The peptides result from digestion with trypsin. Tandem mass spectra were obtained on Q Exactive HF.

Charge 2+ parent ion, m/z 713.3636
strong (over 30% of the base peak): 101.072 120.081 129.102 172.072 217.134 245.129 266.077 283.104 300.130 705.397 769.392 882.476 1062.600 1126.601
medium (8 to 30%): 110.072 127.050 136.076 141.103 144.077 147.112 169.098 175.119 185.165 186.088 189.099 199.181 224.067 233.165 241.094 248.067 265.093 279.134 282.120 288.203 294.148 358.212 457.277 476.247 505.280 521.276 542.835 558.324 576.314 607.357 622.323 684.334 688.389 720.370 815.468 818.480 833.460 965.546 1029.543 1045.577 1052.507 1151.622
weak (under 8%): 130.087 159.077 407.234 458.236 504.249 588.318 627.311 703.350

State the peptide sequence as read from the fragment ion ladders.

A precursor at m/z 713.3636 with charge 2+ means a neutral mass of 1424.713 Da.

The y series is read from the C-terminus and starts from water plus a proton (19.018):
y1 147.112: +128.094 = K
y2 294.148: +147.036 = M(+15.99)
y3 407.234: +113.086 = L/I
y4 521.276: +114.042 = N
y5 622.323: +101.047 = T
y6 769.392: +147.069 = F
y7 882.476: +113.084 = L/I
y8 1029.543: +147.067 = F
y9 1126.601: +97.058 = P
From the final y ion to the whole peptide (MH+): 299.12 = a gap, left open

b ladder (N-terminus first), start = proton (1.007):
b2 172.072: +171.065 = a gap consistent with G + N
b3 300.130: +128.058 = Q

Sequence with mass gaps: <171.065>QPFLFTNLM[+15.9949]K. Mass does not tell L from I, so L stands for either.

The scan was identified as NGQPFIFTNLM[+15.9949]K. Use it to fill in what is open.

171.065: NG, 171.064 by calculation
Its calculated mass is 1424.712 Da, and the precursor gives 1424.713.

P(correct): 0.99
Explained peaks:
- 147.112: y1 +K
- 294.148: y2 +M[+15.9949]
- 407.234: y3 +L
- 521.276: y4 +N
- 622.323: y5 +T
- 769.392: y6 +F
- 882.476: y7 +I
- 1029.543: y8 +F
- 1126.601: y9 +P
- 172.072: b2 +NG
- 300.130: b3 +Q
- 129.102: y1-H2O
- 130.087: y1-NH3
- 457.277: y4-CH4SO
- 504.249: y4-NH3
- 558.324: y5-CH4SO
- 705.397: y6-CH4SO
- 818.480: y7-CH4SO
- 965.546: y8-CH4SO
- 1062.600: y9-CH4SO
- 282.120: b3-H2O
- 283.104: b3-NH3
- 144.077: a2
- 358.212: internal-PFI
- 476.247: internal-IFTN
- 505.280: internal-PFIF
- 720.370: internal-PFIFTN
- 101.072: immonium Q
- 120.081: immonium F